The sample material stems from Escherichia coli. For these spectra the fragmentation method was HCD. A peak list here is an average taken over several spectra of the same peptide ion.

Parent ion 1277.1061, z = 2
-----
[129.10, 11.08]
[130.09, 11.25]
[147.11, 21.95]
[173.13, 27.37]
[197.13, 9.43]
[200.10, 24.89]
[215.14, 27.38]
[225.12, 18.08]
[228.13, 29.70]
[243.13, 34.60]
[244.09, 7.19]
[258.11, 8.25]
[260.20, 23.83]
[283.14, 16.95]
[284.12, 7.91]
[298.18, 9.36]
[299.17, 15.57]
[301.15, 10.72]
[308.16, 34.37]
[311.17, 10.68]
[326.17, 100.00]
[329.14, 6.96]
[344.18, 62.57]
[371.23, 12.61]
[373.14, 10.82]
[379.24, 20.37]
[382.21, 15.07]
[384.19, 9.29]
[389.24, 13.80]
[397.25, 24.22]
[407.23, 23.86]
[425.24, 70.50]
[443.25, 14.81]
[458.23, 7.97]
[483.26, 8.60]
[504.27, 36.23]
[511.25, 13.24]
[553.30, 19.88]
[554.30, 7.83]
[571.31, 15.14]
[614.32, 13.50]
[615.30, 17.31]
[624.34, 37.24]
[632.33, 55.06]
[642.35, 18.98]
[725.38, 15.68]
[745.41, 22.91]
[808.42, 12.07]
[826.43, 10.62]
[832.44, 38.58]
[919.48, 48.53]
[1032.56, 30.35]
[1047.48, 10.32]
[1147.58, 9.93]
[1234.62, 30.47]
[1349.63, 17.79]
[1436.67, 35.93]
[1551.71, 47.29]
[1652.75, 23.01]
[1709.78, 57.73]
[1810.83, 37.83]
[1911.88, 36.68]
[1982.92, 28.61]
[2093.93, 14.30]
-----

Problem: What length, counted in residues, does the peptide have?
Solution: Its length is 24 residues.

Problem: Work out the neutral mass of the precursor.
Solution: Result 2552.198 Da; calc: (m/z − 1.00728) × 2.

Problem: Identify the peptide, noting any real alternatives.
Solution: ELTVQATTGTN(deam)SDSDLSSIQDEIK, very high, 99%

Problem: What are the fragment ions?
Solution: 326.17 b3-H2O, 425.24 b4-H2O, 344.18 b3, 1709.78 y16, 632.33 y5, 919.48 y8, 1551.71 y14, 832.44 y7, 1810.83 y17, 624.34 b6-H2O, 1911.88 y18, 504.27 y4, 1436.67 y13, 243.13 b2, 1234.62 y11, 1032.56 y9, 228.13 int VQ, 1982.92 y19, 215.14 a2, 200.10 int QA, 260.20 y2, 1652.75 y15, 745.41 y6, 147.11 y1, 553.30 b5-H2O, 642.35 b6, 225.12 b2-H2O, 615.30 y5-NH3, 283.14 int QAT-H2O, 725.38 b7-H2O, 299.17 int VQA, 571.31 b5, 443.25 b4, 2093.93 y20-NH3, 389.24 y3, 614.32 y5-H2O, 371.23 y3-H2O, 130.09 y1-NH3, 129.10 y1-H2O, 373.14 int QDE, 301.15 int QAT, 826.43 b8-H2O, 1047.48 y20-NH3++, 1147.58 y10, 554.30 b5-H2O M+1, 244.09 int QD

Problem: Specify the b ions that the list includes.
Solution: b2, b3, b4, b5 and b6.

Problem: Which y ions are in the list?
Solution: y1, y2, y3, y4, y5, y6, y7, y8, y9, y10, y11, y13, y14, y15, y16, y17, y18 and y19.

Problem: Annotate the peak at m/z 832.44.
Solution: m/z 832.44 is identified as y7, representing the last 7 residues (SIQDEIK), charge 1+.

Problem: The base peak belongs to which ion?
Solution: Peak m/z 326.17 -> b3-H2O: the first 3 residues (ELT), charge 1+ after loss of water.